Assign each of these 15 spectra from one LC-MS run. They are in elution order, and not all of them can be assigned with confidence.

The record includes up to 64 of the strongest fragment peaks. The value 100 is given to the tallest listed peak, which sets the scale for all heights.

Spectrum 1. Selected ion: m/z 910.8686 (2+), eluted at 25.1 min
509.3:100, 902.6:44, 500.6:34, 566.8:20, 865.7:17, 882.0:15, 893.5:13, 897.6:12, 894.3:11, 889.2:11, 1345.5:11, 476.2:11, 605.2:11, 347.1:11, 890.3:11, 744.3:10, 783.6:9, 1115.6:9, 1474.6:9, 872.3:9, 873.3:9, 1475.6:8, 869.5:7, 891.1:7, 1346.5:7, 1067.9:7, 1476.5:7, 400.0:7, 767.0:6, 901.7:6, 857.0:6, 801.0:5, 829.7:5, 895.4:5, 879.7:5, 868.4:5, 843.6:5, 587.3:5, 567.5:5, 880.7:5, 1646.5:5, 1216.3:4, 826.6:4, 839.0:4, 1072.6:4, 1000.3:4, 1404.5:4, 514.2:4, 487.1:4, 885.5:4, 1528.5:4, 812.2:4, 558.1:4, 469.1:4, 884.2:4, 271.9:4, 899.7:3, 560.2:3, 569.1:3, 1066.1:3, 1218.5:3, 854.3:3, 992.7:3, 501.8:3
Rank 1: no peptide assigned
Observed mass: 1819.723 Da

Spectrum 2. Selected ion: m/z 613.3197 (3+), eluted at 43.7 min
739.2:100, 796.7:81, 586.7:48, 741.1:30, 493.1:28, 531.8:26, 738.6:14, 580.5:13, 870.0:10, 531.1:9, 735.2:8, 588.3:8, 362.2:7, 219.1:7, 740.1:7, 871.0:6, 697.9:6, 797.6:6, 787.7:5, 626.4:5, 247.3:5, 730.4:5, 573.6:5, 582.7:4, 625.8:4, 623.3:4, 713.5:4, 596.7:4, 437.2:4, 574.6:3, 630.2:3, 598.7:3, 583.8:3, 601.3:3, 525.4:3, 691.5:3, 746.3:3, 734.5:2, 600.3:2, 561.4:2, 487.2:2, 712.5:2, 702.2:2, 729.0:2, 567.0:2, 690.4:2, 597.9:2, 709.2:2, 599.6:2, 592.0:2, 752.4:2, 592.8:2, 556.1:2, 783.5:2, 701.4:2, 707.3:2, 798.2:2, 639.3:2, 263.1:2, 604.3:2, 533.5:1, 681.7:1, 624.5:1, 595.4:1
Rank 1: VFDPEGKGSLK[+57.0215]ADYVR 35%; alternatively VFDPEGK[+57.0215]GSLKADYVR 25%
Positional isomers that this scan does not fully resolve.
Observed mass: 1836.937 Da
Peak assignments (best match): 247.3 is b2, 362.2 is b3, 437.2 is y3, 493.1 is y13^3, 531.8 is y14^3, 580.5 is y15^3, 588.3 is b5, 623.3 is y5, 624.5 is y5 isotope, 625.8 is y11^2, 739.2 is y13^2, 796.7 is y14^2, 870.0 is y15^2

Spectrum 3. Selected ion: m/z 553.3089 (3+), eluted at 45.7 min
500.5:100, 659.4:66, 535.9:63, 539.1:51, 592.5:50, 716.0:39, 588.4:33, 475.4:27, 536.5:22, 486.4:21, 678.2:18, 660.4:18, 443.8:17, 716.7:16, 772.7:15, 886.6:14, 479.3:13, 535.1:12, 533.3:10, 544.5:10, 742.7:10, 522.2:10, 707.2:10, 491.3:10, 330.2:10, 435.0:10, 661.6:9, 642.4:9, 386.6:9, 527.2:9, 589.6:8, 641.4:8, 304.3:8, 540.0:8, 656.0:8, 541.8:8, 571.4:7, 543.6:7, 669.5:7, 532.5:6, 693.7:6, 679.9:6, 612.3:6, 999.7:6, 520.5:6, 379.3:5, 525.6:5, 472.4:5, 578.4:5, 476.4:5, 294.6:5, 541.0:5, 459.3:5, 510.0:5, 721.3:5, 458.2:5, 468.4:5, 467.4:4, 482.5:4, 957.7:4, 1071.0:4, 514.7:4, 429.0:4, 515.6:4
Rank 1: unknown
Observed mass: 1656.905 Da

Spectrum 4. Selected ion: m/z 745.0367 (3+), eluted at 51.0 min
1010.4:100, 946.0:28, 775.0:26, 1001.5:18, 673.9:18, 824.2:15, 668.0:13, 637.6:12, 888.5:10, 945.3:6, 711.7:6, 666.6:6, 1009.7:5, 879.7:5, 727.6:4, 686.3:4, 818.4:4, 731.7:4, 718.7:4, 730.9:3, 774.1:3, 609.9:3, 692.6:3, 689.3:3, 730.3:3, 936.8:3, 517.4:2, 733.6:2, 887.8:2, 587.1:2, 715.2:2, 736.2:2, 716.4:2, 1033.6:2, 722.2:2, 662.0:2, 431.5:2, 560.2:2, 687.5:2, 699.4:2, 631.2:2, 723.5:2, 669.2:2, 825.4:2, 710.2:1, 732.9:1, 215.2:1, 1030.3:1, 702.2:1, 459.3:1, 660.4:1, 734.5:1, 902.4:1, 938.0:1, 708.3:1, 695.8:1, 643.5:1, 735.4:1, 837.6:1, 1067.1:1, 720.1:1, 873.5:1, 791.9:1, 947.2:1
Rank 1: TLEDQVSELK[+57.0215]SKEEEQQR 65%
Observed mass: 2232.088 Da
Peak assignments: 517.4 is y8^2, 609.9 is y9^2, 666.6 is y10^2, 673.9 is y16^3, 686.3 is b6, 689.3 is y5, 730.9 is y11^2, 818.4 is y6, 824.2 is y13^2, 1010.4 is y16^2

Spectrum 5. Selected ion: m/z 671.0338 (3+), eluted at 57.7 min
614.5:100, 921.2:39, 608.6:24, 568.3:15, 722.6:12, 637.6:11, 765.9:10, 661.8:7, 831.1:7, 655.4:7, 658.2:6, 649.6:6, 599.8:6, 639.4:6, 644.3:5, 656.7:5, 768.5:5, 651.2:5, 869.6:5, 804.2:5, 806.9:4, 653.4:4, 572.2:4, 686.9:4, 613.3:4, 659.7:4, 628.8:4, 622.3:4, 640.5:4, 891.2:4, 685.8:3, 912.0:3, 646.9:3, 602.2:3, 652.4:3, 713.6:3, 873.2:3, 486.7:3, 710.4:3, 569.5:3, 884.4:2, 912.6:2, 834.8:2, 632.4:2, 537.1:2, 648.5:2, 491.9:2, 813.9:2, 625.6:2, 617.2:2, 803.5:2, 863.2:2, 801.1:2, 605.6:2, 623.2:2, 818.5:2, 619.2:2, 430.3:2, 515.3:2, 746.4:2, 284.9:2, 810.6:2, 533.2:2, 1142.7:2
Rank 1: VAPD[+57.0215]EHPILLTEAPLNPK 25%; alternatively VAPDE[+57.0215]HPILLTEAPLNPK 20%; alternatively VAPDEH[+57.0215]PILLTEAPLNPK 20%
Positional isomers that this scan does not fully resolve.
Observed mass: 2010.080 Da
Peak assignments (best match): 491.9 is y9^2, 568.3 is y5, 569.5 is y5 isotope, 608.6 is y16-H2O^3, 614.5 is y16^3, 639.4 is y6, 653.4 is y12^2, 686.9 is b12^2, 722.6 is b13^2, 768.5 is y7, 803.5 is b7, 869.6 is y8, 921.2 is y16^2, 1142.7 is b10

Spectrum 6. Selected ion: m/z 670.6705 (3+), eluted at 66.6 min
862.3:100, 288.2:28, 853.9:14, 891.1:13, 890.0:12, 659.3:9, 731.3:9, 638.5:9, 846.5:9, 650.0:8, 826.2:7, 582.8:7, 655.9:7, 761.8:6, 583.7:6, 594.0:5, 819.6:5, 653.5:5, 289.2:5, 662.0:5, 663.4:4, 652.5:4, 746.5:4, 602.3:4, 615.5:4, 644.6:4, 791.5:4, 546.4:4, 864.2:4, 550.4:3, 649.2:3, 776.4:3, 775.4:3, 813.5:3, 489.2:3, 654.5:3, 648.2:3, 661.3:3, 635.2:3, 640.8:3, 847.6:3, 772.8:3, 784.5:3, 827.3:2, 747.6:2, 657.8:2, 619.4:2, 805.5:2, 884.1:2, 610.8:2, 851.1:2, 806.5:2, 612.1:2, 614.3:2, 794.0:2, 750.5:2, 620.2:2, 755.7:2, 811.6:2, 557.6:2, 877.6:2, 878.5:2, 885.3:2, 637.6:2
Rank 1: [+57.0215]-SSKELEDMNQKLFDLR 70%
Observed mass: 2008.990 Da
Peak assignments: 288.2 is y2, 550.4 is y4, 582.8 is y9^2, 602.3 is b5, 663.4 is y5, 731.3 is b6 or b12^2, 791.5 is y6, 846.5 is b7, 847.6 is b7 isotope, 862.3 is b14^2, 890.0 is y14^2

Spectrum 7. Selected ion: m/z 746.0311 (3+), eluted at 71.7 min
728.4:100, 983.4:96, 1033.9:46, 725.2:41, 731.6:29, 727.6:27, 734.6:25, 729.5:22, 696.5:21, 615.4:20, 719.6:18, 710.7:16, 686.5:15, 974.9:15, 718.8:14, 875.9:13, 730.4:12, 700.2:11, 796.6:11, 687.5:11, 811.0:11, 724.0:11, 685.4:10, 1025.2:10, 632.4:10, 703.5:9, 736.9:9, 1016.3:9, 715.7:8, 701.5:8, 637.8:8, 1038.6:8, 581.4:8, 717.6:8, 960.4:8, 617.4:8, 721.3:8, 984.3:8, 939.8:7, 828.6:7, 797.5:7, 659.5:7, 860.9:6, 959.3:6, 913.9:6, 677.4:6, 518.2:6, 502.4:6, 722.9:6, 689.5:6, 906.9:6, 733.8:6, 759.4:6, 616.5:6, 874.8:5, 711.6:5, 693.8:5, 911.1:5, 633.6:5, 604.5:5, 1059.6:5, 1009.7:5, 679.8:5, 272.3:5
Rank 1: [+57.0215]-ITSEELHYFVQNHFTSAR 85%
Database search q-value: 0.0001
Observed mass: 2235.071 Da
Peak assignments: 272.3 is b2, 581.4 is y5, 617.4 is b5, 685.4 is y11^2, 828.6 is b13^2, 960.4 is y8, 983.4 is y16^2, 1033.9 is y17^2, 1059.6 is y9

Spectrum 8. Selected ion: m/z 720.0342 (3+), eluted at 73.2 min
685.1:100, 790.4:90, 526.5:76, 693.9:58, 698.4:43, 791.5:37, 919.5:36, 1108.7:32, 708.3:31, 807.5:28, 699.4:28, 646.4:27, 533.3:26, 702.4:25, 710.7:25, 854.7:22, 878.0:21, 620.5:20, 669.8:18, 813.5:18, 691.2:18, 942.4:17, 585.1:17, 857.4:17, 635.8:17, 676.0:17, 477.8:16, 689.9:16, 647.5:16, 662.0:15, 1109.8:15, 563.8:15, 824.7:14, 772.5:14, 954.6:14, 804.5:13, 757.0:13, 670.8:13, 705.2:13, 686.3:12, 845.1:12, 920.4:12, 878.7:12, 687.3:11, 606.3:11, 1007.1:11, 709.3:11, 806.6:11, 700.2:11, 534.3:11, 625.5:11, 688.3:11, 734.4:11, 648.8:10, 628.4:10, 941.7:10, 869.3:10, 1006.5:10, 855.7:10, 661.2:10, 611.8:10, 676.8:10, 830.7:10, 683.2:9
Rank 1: IKLEQQVDD[+57.0215]LEGSLEQEK 45%; alternatively [+57.0215]-IKLEQQVDDLEGSLEQEK 15%; alternatively IK[+57.0215]LEQQVDDLEGSLEQEK 10%
Positional isomers that this scan does not fully resolve.
Observed mass: 2157.081 Da
Peak assignments (best match): 533.3 is y4, 534.3 is y4 isotope, 563.8 is b9^2, 620.5 is b10^2, 646.4 is y5, 685.1 is b11^2, 757.0 is b13^2, 790.4 is y7, 791.5 is y7 isotope, 813.5 is b14^2, 878.0 is b15^2, 919.5 is y8, 920.4 is y8 isotope, 954.6 is b8, 1006.5 is b17^2

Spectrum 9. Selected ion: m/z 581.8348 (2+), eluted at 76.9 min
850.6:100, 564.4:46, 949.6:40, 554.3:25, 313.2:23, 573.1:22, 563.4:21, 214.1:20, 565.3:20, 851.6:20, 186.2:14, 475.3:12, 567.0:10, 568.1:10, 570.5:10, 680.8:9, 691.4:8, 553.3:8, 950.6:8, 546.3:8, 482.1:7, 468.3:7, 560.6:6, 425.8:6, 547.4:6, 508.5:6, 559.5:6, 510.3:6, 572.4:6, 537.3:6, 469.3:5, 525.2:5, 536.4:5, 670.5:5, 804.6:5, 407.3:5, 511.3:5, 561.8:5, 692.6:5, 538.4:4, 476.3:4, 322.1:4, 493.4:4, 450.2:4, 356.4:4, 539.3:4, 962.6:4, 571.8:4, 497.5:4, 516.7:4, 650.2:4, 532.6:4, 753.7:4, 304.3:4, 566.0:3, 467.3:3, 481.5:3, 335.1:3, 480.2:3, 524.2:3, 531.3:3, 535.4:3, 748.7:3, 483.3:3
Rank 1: [+57.0215]-GVVPFIFQAK 40%
Observed mass: 1161.655 Da
Peak assignments: 186.2 is a2, 214.1 is b2, 313.2 is b3, 475.3 is y4-H2O or y8^2, 493.4 is y4, 573.1 is parent-H2O^2, 670.5 is b6, 850.6 is y7, 851.6 is y7 isotope, 949.6 is y8, 950.6 is y8 isotope

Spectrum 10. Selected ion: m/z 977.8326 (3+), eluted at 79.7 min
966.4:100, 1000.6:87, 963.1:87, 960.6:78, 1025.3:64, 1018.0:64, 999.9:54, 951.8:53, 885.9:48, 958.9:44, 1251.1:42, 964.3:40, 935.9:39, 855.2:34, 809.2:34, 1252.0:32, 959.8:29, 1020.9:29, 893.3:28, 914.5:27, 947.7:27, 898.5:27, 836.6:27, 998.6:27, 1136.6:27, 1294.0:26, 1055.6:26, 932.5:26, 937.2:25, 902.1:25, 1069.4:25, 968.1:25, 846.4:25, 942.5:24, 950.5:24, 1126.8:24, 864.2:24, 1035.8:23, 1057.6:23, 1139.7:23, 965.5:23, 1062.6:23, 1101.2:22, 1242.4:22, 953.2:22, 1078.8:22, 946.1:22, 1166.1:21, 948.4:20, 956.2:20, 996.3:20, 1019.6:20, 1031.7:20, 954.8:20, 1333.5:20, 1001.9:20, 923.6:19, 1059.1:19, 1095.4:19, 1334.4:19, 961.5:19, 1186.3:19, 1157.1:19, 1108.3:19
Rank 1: none found
Observed mass: 2930.476 Da

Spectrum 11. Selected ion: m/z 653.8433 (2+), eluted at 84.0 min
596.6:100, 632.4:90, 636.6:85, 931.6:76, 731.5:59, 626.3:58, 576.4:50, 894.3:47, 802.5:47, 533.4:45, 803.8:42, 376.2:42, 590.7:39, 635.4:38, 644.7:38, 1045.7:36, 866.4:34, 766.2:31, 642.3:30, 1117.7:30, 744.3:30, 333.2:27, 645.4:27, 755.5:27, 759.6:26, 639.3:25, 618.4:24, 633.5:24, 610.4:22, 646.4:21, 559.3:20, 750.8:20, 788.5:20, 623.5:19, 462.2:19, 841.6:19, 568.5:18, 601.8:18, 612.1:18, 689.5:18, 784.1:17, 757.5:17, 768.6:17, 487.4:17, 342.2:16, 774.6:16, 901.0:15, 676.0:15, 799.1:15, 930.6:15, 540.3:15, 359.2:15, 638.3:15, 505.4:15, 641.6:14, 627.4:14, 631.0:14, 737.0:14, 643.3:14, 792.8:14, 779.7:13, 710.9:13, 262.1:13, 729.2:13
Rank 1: unidentified
Observed mass: 1305.672 Da

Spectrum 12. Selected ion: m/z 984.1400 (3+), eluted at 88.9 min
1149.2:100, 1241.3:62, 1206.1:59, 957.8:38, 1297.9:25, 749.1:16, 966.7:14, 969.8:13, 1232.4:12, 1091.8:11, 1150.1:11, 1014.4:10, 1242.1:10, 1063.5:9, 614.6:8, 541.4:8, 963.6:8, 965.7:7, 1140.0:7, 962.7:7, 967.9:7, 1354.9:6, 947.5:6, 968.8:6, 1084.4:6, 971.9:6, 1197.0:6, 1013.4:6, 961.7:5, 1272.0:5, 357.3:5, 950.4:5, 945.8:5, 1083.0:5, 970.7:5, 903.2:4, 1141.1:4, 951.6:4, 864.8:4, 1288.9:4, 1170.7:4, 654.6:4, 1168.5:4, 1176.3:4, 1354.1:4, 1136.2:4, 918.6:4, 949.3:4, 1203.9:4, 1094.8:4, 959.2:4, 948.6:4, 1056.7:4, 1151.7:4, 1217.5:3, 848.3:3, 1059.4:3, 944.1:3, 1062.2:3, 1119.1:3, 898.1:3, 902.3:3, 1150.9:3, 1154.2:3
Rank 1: DQLLAIN[+0.9840]GVSC[+57.0215]TNFSHASAMTLIDASGR 40%
Observed mass: 2949.398 Da
Peak assignments: 357.3 is b3, 541.4 is b5, 654.6 is b6, 963.6 is y9, 969.8 is y18^2, 1013.4 is y19^2, 1063.5 is y20^2, 1091.8 is y21^2, 1149.2 is y22^2, 1232.4 is y24-H2O^2 or y24-NH3^2, 1241.3 is y24^2, 1297.9 is y25^2, 1354.1 is y26^2

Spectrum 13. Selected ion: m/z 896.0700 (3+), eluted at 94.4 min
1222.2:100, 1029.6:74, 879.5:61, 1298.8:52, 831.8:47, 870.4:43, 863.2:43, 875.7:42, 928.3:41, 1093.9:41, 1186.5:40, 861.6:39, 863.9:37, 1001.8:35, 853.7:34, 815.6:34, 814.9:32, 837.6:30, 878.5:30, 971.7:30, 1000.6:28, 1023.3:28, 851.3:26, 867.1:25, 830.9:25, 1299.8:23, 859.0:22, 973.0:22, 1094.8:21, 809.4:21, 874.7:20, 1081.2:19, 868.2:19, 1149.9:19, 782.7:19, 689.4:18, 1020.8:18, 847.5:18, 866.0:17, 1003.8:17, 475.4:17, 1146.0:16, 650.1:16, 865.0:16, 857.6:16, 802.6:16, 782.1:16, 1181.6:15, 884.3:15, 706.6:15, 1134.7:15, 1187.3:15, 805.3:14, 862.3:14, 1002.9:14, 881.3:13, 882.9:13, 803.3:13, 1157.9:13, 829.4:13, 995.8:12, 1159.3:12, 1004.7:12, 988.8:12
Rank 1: LMAGQEDSN[+0.9840]GC[+57.0215]INYEAFVKHIMAS 65%
Observed mass: 2685.188 Da
Peak assignments: 814.9 is y22^3, 837.6 is b22^3, 870.4 is y15^2, 928.3 is y16^2, 971.7 is y17^2, 1093.9 is y19^2, 1157.9 is y20^2

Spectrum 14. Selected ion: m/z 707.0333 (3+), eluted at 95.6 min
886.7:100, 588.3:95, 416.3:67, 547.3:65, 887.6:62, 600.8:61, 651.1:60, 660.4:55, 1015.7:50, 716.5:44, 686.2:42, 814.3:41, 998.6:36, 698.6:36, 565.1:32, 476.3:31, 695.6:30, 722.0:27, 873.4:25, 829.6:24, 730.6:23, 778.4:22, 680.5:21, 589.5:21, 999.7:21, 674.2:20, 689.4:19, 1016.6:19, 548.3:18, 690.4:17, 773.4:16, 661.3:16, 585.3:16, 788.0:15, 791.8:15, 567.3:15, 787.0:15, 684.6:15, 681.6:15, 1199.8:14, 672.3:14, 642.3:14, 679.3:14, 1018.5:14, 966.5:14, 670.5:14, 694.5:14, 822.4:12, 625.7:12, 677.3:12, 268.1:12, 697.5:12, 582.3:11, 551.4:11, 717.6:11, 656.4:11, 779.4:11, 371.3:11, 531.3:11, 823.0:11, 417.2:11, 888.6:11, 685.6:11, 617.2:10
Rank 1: EKFSPLTANLMNLLAEN[+0.9840]GR 90%
Observed mass: 2118.078 Da
Peak assignments: 476.3 is y4, 547.3 is y5, 548.3 is y5 isotope, 551.4 is b10^2, 617.2 is b11^2, 642.3 is y6-H2O, 660.4 is y6, 661.3 is y6 isotope, 674.2 is b12^2, 730.6 is b13^2, 773.4 is y7, 787.0 is b14^2, 814.3 is y15^2, 822.4 is b15^2, 1018.5 is y9

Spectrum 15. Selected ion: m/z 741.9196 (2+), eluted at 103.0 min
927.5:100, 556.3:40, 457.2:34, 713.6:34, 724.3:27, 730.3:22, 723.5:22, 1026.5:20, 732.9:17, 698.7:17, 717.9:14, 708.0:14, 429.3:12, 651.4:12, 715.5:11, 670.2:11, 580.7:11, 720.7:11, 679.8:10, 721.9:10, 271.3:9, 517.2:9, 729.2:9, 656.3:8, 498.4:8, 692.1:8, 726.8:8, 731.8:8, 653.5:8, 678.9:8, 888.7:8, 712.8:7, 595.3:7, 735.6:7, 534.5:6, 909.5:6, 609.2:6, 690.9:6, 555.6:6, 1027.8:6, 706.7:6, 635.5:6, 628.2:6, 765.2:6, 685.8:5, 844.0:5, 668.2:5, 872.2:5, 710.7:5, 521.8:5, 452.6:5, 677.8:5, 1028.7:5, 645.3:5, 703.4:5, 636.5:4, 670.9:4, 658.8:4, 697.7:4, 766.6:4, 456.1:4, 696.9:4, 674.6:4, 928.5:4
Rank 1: [+43.0058]-GIGWVPIGSLDVVK 85%
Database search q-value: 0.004
Observed mass: 1481.825 Da
Peak assignments: 271.3 is b3, 429.3 is a4, 457.2 is b4, 556.3 is b5, 692.1 is y13^2, 732.9 is parent-H2O^2, 909.5 is y9-H2O, 927.5 is y9, 928.5 is y9 isotope, 1026.5 is y10

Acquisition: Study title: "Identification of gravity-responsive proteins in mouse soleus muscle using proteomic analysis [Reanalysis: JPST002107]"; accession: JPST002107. The sample analysed here came from Mus musculus. The sample: strain: C57BL/6J; material: soleus muscle; treatment: hypergravity. Digestion protease: trypsin. Instrument for these spectra: LTQ Orbitrap Elite. MS2 resolution: low (0.5 m/z tolerance).